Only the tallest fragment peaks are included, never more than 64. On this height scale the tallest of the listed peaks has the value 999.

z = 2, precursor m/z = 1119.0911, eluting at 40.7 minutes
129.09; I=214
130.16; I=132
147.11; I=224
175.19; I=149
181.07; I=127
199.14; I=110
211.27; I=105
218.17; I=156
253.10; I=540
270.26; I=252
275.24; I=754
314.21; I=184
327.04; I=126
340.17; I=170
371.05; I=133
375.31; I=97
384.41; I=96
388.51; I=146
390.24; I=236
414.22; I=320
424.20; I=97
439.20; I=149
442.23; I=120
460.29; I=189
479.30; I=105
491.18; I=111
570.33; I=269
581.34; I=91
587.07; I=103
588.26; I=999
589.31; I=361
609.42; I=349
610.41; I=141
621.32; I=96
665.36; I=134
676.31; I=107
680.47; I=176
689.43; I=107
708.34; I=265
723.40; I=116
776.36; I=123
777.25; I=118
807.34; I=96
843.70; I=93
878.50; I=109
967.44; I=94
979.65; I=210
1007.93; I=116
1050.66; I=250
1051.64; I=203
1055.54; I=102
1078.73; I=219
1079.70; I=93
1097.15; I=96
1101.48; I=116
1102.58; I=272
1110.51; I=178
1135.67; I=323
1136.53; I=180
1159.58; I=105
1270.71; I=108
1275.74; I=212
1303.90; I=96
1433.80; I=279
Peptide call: IRPLEVPTTAGPASASTPTDGAK
Estimated confidence: firm, 99%
Calculated mass: 2236.1699 Da
Precursor error: -1.0 ppm
Bond coverage: 13 of 22
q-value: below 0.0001
Taxon: Homo sapiens
Order not shown by the fragments: I1-R2, P3-E5, V6-A10, P12-A13, S14-A15
Annotation: y1 at 147.11, y2 at 218.17, y3 at 275.24, y4 at 390.24, y5 at 491.18, y6 at 588.26, y7 at 689.43, y8 at 776.36, y12 at 1102.58, y13 at 1159.58, b2 at 270.26, b5 at 609.42, b10 at 1078.73, b11 at 1135.67, b13 at 1303.90, y6-H2O at 570.33, b2-NH3 at 253.10, a5 at 581.34, a6 at 680.47, a8 at 878.50, a9 at 979.65, a10 at 1050.66, a13 at 1275.74, a15 at 1433.80, y6 isotope at 589.31, b5 isotope at 610.41, b10 isotope at 1079.70, b11 isotope at 1136.53

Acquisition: The sample was sourced from Homo sapiens. Experimental condition: run type: fraction series; strain: HCCLM3; material: cultured cells; health: hepatocellular carcinoma; medium: DMEM with 10% fetal bovine serum; extract: whole-cell lysate tryptic peptides, high-pH reversed-phase fractionated; fraction: 4. enzyme=trypsin. Note that the data were acquired on Q Exactive HF with HCD fragmentation. MS2 resolution: low (0.5 m/z tolerance).